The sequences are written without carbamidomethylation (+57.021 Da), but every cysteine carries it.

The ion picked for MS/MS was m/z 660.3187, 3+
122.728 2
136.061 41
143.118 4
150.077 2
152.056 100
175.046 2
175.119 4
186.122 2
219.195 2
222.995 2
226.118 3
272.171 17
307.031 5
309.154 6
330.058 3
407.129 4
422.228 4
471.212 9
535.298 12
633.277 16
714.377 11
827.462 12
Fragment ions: 272.171 = y2, 633.277 = y5, 535.298 = y5-H3PO4, 827.462 = b9, 714.377 = b8, 471.212 = y8-H3PO4++, 175.119 = y1
Top hit: KSVAAEGALLPQT[Phospho]PPS[Phospho]PR
Confidence in the match: 90%
Precursor error: +0.8 ppm
Bond coverage: 5 of 17
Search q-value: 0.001
Protein match: Ras-specific guanine nucleotide-releasing factor RalGPS2 (RALGPS2, Q86X27)

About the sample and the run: The sample material stems from Homo sapiens. Conditions of this sample: material: cancer cell line. Digestion of the proteins employed trypsin. The instrument in this experiment was Q Exactive Plus.